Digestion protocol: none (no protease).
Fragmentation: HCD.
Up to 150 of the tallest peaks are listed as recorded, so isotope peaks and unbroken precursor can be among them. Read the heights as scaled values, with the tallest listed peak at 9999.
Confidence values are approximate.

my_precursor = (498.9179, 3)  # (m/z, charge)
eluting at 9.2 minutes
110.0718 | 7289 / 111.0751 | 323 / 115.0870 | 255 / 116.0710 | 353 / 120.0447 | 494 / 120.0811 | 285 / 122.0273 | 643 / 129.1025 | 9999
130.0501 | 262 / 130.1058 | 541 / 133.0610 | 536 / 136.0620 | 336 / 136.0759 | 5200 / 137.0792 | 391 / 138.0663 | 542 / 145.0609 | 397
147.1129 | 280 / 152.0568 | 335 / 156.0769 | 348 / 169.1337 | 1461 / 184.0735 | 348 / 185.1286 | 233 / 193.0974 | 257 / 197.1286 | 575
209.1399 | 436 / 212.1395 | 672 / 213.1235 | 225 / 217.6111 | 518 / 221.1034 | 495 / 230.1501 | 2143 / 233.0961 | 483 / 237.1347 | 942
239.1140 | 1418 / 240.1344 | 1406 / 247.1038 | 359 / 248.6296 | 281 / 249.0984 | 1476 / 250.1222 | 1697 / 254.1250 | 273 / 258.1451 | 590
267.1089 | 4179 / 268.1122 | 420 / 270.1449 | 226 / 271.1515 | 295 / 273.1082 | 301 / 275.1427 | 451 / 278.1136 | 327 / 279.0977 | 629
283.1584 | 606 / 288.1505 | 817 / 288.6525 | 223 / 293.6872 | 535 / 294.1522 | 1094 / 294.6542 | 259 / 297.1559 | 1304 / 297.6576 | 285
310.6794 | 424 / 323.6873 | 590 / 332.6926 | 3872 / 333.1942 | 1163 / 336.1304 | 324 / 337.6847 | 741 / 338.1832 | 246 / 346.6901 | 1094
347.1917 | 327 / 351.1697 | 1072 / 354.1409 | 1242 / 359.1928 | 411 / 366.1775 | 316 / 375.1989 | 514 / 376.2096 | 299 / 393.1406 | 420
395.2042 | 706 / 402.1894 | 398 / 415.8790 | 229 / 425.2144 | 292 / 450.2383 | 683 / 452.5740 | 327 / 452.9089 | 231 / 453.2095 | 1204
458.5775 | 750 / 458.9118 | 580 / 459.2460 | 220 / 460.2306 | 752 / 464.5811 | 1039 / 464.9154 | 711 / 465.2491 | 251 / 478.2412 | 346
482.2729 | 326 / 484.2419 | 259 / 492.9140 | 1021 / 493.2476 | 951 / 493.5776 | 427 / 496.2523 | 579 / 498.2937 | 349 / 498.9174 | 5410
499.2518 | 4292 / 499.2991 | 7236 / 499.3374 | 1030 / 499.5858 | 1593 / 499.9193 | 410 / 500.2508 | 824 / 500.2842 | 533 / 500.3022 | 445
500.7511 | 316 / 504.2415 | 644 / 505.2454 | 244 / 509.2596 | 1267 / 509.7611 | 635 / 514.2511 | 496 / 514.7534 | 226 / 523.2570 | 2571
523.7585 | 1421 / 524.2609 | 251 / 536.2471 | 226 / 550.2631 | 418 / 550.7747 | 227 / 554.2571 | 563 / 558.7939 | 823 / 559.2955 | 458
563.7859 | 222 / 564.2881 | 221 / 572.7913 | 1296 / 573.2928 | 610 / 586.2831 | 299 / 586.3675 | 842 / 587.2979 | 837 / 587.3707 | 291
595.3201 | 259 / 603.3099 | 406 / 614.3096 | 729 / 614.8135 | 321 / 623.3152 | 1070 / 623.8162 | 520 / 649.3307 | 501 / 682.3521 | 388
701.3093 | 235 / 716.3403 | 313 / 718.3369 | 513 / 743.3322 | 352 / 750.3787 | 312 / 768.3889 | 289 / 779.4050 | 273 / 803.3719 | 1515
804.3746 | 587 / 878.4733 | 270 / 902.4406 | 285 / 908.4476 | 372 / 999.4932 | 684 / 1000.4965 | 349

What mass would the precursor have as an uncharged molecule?
With 1.00728 as the proton mass, (m/z − 1.00728) × 3 = 1493.732 Da.

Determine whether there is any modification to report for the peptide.
No, there is none to report.

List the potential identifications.
HEKTPVSEHVTKC, near certain, 99%

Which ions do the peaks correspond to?
122.0273 y1; 250.1222 y2; 351.1697 y3; 450.2383 y4; 587.2979 y5; 294.1522 y5 2+; 716.3403 y6; 803.3719 y7; 402.1894 y7 2+; 902.4406 y8; 999.4932 y9; 550.7747 y10 2+; 267.1089 b2; 395.2042 b3; 496.2523 b4; 248.6296 b4 2+; 297.1559 b5 2+; 346.6901 b6 2+; 779.4050 b7; 908.4476 b8; 523.2570 b9 2+; 572.7913 b10 2+; 623.3152 b11 2+; 233.0961 y2-NH3; 249.0984 b2-H2O; 478.2412 b4-H2O; 288.1505 b5-H2O 2+; 337.6847 b6-H2O 2+; 514.2511 b9-H2O 2+; 563.7859 b10-H2O 2+; 614.3096 b11-H2O 2+; 239.1140 a2; 492.9140 parent-H2O 3+; 498.9174 parent 3+; 169.1337 PV-CO internal; 197.1286 PV internal; 209.1399 HV-CO internal; 212.1395 KT-H2O internal; 230.1501 KT internal; 237.1347 HV internal; 240.1344 EK-H2O internal; 258.1451 EK internal; 336.1304 SEH-H2O internal; 338.1832 HVT internal; 354.1409 SEH internal; 359.1928 EKT internal; 366.1775 EHV internal; 453.2095 VSEH internal; 550.2631 PVSEH internal; 649.3307 PVSEHV internal; 110.0718 H immonium; 111.0751 H immonium isotope; 268.1122 b2 isotope; 288.6525 b5-H2O 2+ isotope; 294.6542 y5 2+ isotope; 297.6576 b5 2+ isotope; 347.1917 b6 2+ isotope; 493.2476 parent-H2O 3+ isotope; 493.5776 parent-H2O 3+ 2nd isotope; 499.2518 parent 3+ isotope; 499.5858 parent 3+ 2nd isotope; 499.9193 parent 3+ 3rd isotope; 514.7534 b9-H2O 2+ isotope; 523.7585 b9 2+ isotope; 524.2609 b9 2+ 2nd isotope; 564.2881 b10-H2O 2+ isotope; 573.2928 b10 2+ isotope; 614.8135 b11-H2O 2+ isotope; 623.8162 b11 2+ isotope; 804.3746 y7 isotope; 1000.4965 y9 isotope

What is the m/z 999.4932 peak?
m/z 999.4932 is assigned as y9, that is, the last 9 residues (PVSEHVTKC), charge 1+.

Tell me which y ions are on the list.
y1, y2, y3, y4, y5, y6, y7, y8, y9 and y10.

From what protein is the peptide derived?
Albumin (Alb, P07724), residues 488 to 500.

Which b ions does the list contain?
b2, b3, b4, b5, b6, b7, b8, b9, b10 and b11.